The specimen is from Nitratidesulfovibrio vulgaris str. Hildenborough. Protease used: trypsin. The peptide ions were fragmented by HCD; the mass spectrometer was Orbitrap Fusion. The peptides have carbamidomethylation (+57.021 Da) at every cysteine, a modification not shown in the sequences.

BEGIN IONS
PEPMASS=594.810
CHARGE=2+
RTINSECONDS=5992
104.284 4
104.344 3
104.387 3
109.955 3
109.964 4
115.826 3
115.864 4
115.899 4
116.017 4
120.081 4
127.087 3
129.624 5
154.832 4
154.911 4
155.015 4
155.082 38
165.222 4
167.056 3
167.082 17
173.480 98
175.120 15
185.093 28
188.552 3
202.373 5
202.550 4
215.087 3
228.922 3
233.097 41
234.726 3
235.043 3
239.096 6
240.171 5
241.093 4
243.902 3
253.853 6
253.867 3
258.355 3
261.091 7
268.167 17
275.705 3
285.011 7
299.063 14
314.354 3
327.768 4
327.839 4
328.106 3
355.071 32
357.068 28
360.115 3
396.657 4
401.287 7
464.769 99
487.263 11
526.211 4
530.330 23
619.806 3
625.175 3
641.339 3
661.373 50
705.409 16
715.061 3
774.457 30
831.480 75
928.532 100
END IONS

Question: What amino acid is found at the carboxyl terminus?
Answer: It is arginine (R).

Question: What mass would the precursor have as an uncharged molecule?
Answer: Neutral mass = 2 × (m/z − 1.00728) = 1187.605 Da.

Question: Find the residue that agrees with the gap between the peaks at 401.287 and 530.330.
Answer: The residue matching the gap of 129.043 is glutamate (E), residue mass 129.043.

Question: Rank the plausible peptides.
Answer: EMPGLMELIR, probability 99%

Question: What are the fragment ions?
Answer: 127.09 int(PG-CO), 155.08 int(PG), 175.12 y1, 233.10 a2, 261.09 b2, 268.17 int(PGL), 401.29 y3, 464.77 y8(2+), 487.26 int(LMEL), 530.33 y4, 641.34 int(PGLMEL), 661.37 y5, 774.46 y6, 831.48 y7, 928.53 y8

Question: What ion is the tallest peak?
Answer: m/z 928.532 is labelled y8, which refers to the last 8 residues (PGLMELIR), charge 1+.

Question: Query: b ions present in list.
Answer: b2.

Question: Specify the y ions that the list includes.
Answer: y1, y3, y4, y5, y6, y7 and y8.